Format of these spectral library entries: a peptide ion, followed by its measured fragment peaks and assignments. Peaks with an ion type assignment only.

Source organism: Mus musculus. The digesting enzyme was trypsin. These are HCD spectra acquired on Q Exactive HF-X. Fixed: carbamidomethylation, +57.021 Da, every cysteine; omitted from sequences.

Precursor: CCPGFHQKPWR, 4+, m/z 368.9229
101.071 (7.74) Q immonium; 110.072 (100.00) H immonium; 120.081 (29.93) F immonium; 133.043 (35.48) a1; 175.119 (47.66) y1; 229.630 (19.50) y3++
284.493 (17.40) y6+++; 321.070 (11.29) b2; 349.197 (11.66) y5-NH3++; 352.524 (8.59) y8+++; 361.200 (20.51) y2; 364.670 (11.81) parent-NH3++++
364.919 (6.83) parent-NH3++++ isotope; 384.874 (75.16) y9+++; 426.235 (24.49) y6++; 438.217 (7.43) y10+++; 439.211 (7.42) int(PGFH); 458.251 (70.64) y3
528.280 (38.60) y8++; 576.807 (16.87) y9++; 586.349 (12.56) y4; 714.408 (13.32) y5
Match confidence: 99%

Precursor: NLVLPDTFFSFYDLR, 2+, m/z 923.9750
120.081 (25.81) F immonium; 175.120 (10.01) y1; 200.139 (50.00) a2; 228.134 (80.86) b2; 288.202 (34.20) y2; 299.209 (14.40) a3
326.172 (28.61) int(LPD); 327.203 (100.00) b3; 427.216 (12.12) int(LPDT); 704.343 (20.32) y11++; 760.869 (9.27) y12++; 800.382 (9.69) y6
947.458 (10.25) y7; 1195.585 (11.64) y9; 1407.667 (93.12) y11; 1520.742 (25.24) y12
Match confidence: 99%

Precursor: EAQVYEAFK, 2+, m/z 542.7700
101.071 (40.64) Q immonium; 102.056 (11.57) a1; 120.081 (14.51) F immonium; 129.103 (67.52) y1-H2O; 130.087 (24.05) y1-NH3; 136.076 (35.92) Y immonium
147.113 (49.71) y1; 173.093 (26.51) a2; 183.077 (35.76) b2-H2O; 200.103 (17.88) int(AQ); 201.086 (9.88) b2; 293.114 (13.73) int(YE)
294.182 (25.44) y2; 311.135 (100.00) b3-H2O; 329.147 (8.84) b3; 364.150 (16.45) int(YEA); 365.223 (30.21) y3; 392.183 (4.79) int(VYE)
410.204 (11.88) b4-H2O; 433.724 (27.14) y7-H2O++; 463.220 (5.29) int(VYEA); 476.253 (9.56) y4-H2O; 494.262 (29.26) y4; 657.325 (88.74) y5
756.393 (56.22) y6; 867.428 (23.10) y7-NH3; 884.451 (10.94) y7
Match confidence: 99%

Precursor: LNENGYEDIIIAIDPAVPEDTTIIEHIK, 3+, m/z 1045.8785
110.072 (5.38) H immonium; 129.103 (5.76) y1-H2O; 136.076 (9.06) Y immonium; 147.113 (6.32) y1; 228.136 (14.87) b2; 268.165 (19.62) int(PAV)
284.125 (20.45) int(DPA); 298.213 (3.96) int(IIA); 300.156 (8.56) int(AID); 357.178 (9.21) b3; 383.191 (5.07) int(DPAV); 397.259 (5.15) y3
413.242 (9.37) int(IAID); 471.221 (3.51) b4; 639.385 (7.76) y5; 648.347 (45.31) y11++; 697.871 (10.97) y12++; 781.925 (17.63) y14++
935.381 (6.16) b8; 1030.454 (4.23) b9-H2O; 1031.441 (9.81) b9-NH3; 1040.186 (4.08) parent-NH3+++; 1048.453 (17.82) b9; 1069.583 (9.02) y9
1144.510 (11.57) b10-NH3; 1161.552 (17.18) b10; 1198.608 (5.73) y10; 1274.617 (5.25) b11; 1275.630 (6.07) b11 isotope; 1277.656 (5.97) y11-H2O
1295.686 (100.00) y11; 1345.652 (7.68) b12; 1394.754 (4.97) y12; 1677.869 (6.44) y15
Match confidence: 99%